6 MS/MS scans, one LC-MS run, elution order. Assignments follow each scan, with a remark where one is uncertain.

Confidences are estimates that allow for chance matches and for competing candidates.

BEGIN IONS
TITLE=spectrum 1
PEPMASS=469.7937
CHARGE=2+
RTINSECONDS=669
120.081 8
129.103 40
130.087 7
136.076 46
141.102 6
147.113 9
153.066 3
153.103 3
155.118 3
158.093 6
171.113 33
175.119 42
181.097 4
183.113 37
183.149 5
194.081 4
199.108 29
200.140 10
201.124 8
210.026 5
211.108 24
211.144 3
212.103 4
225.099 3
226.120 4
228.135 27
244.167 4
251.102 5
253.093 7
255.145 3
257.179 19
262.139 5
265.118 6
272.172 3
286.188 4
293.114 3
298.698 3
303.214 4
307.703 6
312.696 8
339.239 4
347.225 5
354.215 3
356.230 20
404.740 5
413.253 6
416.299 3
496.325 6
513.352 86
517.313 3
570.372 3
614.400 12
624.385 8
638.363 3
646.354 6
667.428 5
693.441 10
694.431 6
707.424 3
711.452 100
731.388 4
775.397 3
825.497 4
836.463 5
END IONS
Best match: LNPTPIKR, confident
Annotation: 158.093 -> y1-NH3; 171.113 -> internal PT-CO; 175.119 -> y1; 181.097 -> internal PT-H2O; 183.149 -> internal PI-CO; 199.108 -> internal PT; 200.140 -> a2; 211.108 -> b2-NH3; 211.144 -> internal PI; 212.103 -> internal NP; 228.135 -> b2; 257.179 -> y4++; 286.188 -> y2-NH3; 298.698 -> y5-H2O++; 303.214 -> y2; 307.703 -> y5++; 339.239 -> internal PIK; 347.225 -> y6-H2O++; 356.230 -> y6++; 404.740 -> y7-NH3++; 413.253 -> y7++; 416.299 -> y3; 496.325 -> y4-NH3; 513.352 -> y4; 614.400 -> y5; 693.441 -> y6-H2O; 694.431 -> y6-NH3; 711.452 -> y6; 825.497 -> y7

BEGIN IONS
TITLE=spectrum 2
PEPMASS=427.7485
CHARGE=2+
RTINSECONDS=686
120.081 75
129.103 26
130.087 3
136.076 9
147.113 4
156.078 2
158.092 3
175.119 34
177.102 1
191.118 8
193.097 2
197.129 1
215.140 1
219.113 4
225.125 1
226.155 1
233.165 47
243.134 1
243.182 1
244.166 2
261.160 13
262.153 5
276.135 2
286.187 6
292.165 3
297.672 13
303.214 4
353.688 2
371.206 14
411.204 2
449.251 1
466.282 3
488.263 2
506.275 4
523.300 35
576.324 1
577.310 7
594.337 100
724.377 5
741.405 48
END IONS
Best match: IFAGYKR, confident
Annotation: 120.081 -> imm(F); 136.076 -> imm(Y); 158.092 -> y1-NH3; 175.119 -> y1; 191.118 -> internal FA-CO; 219.113 -> internal FA; 233.165 -> a2; 261.160 -> b2; 262.153 -> y4++; 276.135 -> internal FAG; 286.187 -> y2-NH3; 292.165 -> internal YK; 297.672 -> y5++; 303.214 -> y2; 371.206 -> y6++; 449.251 -> y3-NH3; 466.282 -> y3; 506.275 -> y4-NH3; 523.300 -> y4; 577.310 -> y5-NH3; 594.337 -> y5; 724.377 -> y6-NH3; 741.405 -> y6

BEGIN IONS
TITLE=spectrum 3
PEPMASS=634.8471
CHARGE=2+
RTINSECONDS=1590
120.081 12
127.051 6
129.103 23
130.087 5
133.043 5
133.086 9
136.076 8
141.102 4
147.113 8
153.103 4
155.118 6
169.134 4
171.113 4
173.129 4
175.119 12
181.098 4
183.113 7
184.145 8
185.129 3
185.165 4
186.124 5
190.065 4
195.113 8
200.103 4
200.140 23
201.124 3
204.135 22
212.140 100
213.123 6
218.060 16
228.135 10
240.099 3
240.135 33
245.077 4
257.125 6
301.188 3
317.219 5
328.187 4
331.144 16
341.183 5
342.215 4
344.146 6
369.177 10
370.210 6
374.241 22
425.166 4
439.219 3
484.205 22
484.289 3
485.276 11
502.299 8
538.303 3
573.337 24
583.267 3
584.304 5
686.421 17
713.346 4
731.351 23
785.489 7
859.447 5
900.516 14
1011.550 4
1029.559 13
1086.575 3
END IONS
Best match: VAGASVAPSPAVDK, doubtful
Annotation: 129.103 -> y1-H2O; 130.087 -> y1-NH3; 147.113 -> y1; 153.103 -> b2-H2O; 171.113 -> b2; 200.140 -> a3; 228.135 -> b3; 485.276 -> b6; 538.303 -> b7-H2O

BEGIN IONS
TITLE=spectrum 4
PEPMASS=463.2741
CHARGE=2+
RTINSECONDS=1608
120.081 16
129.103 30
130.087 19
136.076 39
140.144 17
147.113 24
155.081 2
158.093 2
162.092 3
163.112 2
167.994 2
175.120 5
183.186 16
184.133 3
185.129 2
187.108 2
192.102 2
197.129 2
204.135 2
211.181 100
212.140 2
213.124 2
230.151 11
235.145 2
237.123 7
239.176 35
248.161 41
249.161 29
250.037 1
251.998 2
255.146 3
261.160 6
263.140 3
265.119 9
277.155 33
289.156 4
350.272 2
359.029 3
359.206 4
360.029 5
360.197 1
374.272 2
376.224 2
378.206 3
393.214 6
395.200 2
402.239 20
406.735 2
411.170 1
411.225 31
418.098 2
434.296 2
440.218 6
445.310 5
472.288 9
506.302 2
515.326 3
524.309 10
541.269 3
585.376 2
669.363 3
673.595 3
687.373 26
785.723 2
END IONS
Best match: [Delta:H(2)C(2)]-IVYLYTK, fairly confident
Annotation: 129.103 -> y1-H2O; 130.087 -> y1-NH3; 136.076 -> imm(Y); 147.113 -> y1; 211.181 -> a2; 230.151 -> y2-H2O; 235.145 -> internal VY-CO; 237.123 -> internal YT-CO; 239.176 -> b2; 248.161 -> y2; 249.161 -> internal YL-CO; 263.140 -> internal VY; 265.119 -> internal YT; 277.155 -> internal YL; 376.224 -> internal VYL; 378.206 -> internal LYT; 393.214 -> y3-H2O; 402.239 -> b3; 411.225 -> y3; 440.218 -> internal YLY; 506.302 -> y4-H2O; 515.326 -> b4; 524.309 -> y4; 541.269 -> internal YLYT; 669.363 -> y5-H2O; 687.373 -> y5

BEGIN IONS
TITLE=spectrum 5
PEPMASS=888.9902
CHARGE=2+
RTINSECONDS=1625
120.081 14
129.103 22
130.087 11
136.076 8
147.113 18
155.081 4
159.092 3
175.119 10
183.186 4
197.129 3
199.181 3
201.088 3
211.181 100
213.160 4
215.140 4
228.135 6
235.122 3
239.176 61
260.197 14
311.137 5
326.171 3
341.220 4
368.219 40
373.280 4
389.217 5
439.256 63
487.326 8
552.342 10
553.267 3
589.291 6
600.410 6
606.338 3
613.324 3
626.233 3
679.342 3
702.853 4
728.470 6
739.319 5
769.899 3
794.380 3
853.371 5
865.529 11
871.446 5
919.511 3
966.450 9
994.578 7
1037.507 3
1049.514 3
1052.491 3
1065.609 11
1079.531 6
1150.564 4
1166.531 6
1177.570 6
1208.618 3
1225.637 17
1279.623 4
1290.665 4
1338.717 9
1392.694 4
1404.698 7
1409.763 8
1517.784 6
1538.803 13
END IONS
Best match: [Delta:H(2)C(2)]-LVEALC[Carbamidomethyl]AEHQINLIK, leaning
Annotation: 129.103 -> y1-H2O; 130.087 -> y1-NH3; 147.113 -> y1; 201.088 -> internal EA; 211.181 -> a2; 228.135 -> internal IN; 239.176 -> b2; 260.197 -> y2; 341.220 -> internal INL; 368.219 -> b3; 373.280 -> y3; 439.256 -> b4; 487.326 -> y4; 552.342 -> b5; 589.291 -> b10++; 600.410 -> y5; 613.324 -> y10++; 702.853 -> b12++; 728.470 -> y6; 769.899 -> y13++; 865.529 -> y7; 994.578 -> y8; 1049.514 -> b9; 1065.609 -> y9; 1177.570 -> b10; 1208.618 -> y10-NH3; 1225.637 -> y10; 1290.665 -> b11; 1338.717 -> y11; 1404.698 -> b12; 1409.763 -> y12; 1517.784 -> b13; 1538.803 -> y13

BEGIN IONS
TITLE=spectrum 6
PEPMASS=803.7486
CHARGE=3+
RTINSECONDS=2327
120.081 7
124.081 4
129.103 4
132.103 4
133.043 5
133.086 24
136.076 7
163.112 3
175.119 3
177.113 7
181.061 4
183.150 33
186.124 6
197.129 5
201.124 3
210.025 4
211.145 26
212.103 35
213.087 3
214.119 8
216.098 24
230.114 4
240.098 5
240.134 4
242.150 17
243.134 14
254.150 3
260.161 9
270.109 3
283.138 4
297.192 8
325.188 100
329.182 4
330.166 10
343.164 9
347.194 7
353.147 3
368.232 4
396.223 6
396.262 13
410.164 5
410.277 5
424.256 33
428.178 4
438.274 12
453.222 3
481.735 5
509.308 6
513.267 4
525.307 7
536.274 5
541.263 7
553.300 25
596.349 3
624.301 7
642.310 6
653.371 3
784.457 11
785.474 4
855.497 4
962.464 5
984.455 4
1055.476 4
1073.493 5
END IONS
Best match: [Delta:H(2)C(2)]-ALNVEPDGTGLTC[Carbamidomethyl]SLAPNIISQL, tentative
Annotation: 132.103 -> y1; 133.043 -> imm(C(cam)); 183.150 -> a2; 186.124 -> internal NV-CO; 201.124 -> internal SL; 211.145 -> b2; 212.103 -> internal PN; 213.087 -> internal PD; 214.119 -> internal NV; 216.098 -> internal SQ; 242.150 -> y2-H2O; 243.134 -> y2-NH3; 260.161 -> y2; 270.109 -> internal PDG; 297.192 -> a3; 325.188 -> b3; 329.182 -> y3-H2O; 330.166 -> y3-NH3; 343.164 -> internal NVE; 347.194 -> y3; 396.223 -> internal LAPN; 396.262 -> a4; 424.256 -> b4; 428.178 -> internal PDGTG; 438.274 -> internal PNII; 525.307 -> a5; 536.274 -> b5-NH3; 541.263 -> internal PDGTGL; 553.300 -> b5; 784.457 -> y7; 855.497 -> y8; 962.464 -> b10-H2O

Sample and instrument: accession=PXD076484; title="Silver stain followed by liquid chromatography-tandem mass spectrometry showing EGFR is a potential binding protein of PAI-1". Source organism: Homo sapiens. Experimental condition: strain: Panc-1; material: pancreatic ductal adenocarcinoma cells; treatment: pull-down with bait Flag-PAI-1; extract: anti-Flag immunoprecipitate. Cleavage enzyme: trypsin. These are HCD spectra acquired on Q Exactive Plus.